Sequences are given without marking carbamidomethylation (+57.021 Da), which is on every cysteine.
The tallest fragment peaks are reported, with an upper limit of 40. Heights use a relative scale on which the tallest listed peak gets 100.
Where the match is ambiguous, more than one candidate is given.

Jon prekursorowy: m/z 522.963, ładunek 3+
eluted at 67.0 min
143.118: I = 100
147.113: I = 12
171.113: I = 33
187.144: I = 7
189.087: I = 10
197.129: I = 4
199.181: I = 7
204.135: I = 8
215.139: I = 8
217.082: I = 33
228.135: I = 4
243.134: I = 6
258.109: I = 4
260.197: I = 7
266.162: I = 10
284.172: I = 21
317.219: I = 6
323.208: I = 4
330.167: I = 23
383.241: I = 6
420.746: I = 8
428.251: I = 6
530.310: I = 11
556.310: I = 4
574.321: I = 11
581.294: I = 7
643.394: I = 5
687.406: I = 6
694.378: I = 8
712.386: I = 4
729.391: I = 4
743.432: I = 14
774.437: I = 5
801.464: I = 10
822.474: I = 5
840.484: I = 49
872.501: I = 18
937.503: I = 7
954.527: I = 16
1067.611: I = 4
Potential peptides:
1. AVSELINPPKEELK | almost certain, 99%
PTMs: none
Chemical formula: C70H119N17O23
Calculated mass: 1565.8665 Da
Explained intensity: 69%
Bonds covered: 7 of 13
Protein match: Proline--tRNA ligase (proS, Q8RIE2)
Precursor neutral mass: 1565.867 Da
Order not fixed by the main ion series: A1-V2, S3-L5, P9-E12
Identified fragments:
143.118: I = 100 (a(2)+)
147.113: I = 12 (y(1)+)
171.113: I = 33 (b(2)+)
187.144: I = 7 (n/a)
189.087: I = 10 (internal-SE-CO)
197.129: I = 4 (n/a)
199.181: I = 7 (n/a)
204.135: I = 8 (n/a)
215.139: I = 8 (internal-EL-CO)
217.082: I = 33 (internal-SE)
228.135: I = 4 (internal-IN)
243.134: I = 6 (internal-EL)
258.109: I = 4 (n/a)
260.197: I = 7 (y(2)+)
266.162: I = 10 (n/a)
284.172: I = 21 (n/a)
317.219: I = 6 (n/a)
323.208: I = 4 (internal-PPK)
330.167: I = 23 (internal-SEL)
383.241: I = 6 (n/a)
420.746: I = 8 (y(7)++)
428.251: I = 6 (n/a)
530.310: I = 11 (n/a)
556.310: I = 4 (n/a)
574.321: I = 11 (n/a)
581.294: I = 7 (internal-PPKEE)
643.394: I = 5 (n/a)
687.406: I = 6 (n/a)
694.378: I = 8 (internal-PPKEEL)
712.386: I = 4 (n/a)
729.391: I = 4 (n/a)
743.432: I = 14 (y(6)+)
774.437: I = 5 (n/a)
801.464: I = 10 (n/a)
822.474: I = 5 (y(7)-H2O+)
840.484: I = 49 (y(7)+)
872.501: I = 18 (n/a)
937.503: I = 7 (y(8)-NH3+)
954.527: I = 16 (y(8)+)
1067.611: I = 4 (y(9)+)
Apparently also in the isolation window: GIAGTIFVHK (2+, m/z 521.81): y(2)+ at 284.172, y(3)+ at 383.241, y(4)+ at 530.310, y(5)+ at 643.394, y(7)+ at 801.464, y(8)+ at 872.501

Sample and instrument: The sample is from Fusobacterium nucleatum subsp. nucleatum ATCC 23726. Sample conditions: strain: ATCC 23726; material: cells; genome: NZ_CP028109.1. Digestion enzyme: trypsin. Instrument used: Orbitrap Fusion. Fragmentation used: HCD.